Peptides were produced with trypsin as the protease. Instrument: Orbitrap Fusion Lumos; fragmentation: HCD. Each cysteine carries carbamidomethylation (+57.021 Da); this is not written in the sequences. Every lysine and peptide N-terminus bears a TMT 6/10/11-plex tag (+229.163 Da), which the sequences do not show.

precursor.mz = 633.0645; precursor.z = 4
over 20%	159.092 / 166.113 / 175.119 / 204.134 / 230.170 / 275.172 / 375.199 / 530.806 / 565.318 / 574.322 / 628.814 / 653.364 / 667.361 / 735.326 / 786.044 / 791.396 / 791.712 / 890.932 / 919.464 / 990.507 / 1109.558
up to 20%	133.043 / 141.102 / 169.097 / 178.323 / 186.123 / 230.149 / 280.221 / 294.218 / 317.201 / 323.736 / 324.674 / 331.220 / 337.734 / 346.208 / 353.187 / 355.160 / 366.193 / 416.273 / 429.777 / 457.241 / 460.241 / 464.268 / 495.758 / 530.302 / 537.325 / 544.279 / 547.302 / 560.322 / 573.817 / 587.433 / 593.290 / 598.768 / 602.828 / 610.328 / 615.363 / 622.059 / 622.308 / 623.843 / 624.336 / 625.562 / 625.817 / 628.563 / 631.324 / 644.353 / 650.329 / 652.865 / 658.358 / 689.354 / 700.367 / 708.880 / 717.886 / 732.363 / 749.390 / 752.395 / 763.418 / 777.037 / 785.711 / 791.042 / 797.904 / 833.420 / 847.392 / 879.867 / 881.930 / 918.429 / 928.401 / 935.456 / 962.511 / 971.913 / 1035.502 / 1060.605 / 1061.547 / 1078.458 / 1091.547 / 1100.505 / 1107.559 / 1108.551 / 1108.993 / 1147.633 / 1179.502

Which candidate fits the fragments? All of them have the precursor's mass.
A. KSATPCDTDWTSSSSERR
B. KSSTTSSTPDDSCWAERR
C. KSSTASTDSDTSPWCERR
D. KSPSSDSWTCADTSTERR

The peptide is KSPSSDSWTCADTSTERR (D).

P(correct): 99%
Fragment annotation: 133.043 Imm-C(cam), 159.092 Imm-W, 166.113 y2²⁺, 175.119 y1, 230.170 tag ion, 294.218 b1²⁺, 324.674 y5²⁺, 331.220 y2, 337.734 b2²⁺, 366.193 y6-H2O²⁺, 375.199 y6²⁺, 429.777 b4²⁺, 530.806 b6²⁺, 544.279 y4-NH3, 565.318 b7-H2O²⁺, 574.322 b7²⁺, 587.433 b1, 598.768 y10²⁺, 628.563 precursor-H2O⁴⁺, 628.814 precursor-NH3⁴⁺, 658.358 b8-H2O²⁺, 667.361 b8²⁺, 708.880 b9-H2O²⁺, 717.886 b9²⁺, 732.363 y6-NH3, 735.326 y12²⁺, 749.390 y6, 785.711 b17³⁺, 786.044 b17³⁺ 13C, 797.904 b10²⁺, 833.420 b11²⁺, 847.392 y7-NH3, 879.867 y15²⁺, 881.930 b12-H2O²⁺, 890.932 b12²⁺, 918.429 y8-NH3, 928.401 y16²⁺, 935.456 y8, 971.913 y17²⁺, 1035.502 b15²⁺, 1060.605 b6, 1078.458 y9-NH3, 1147.633 b7, 1179.502 y10-NH3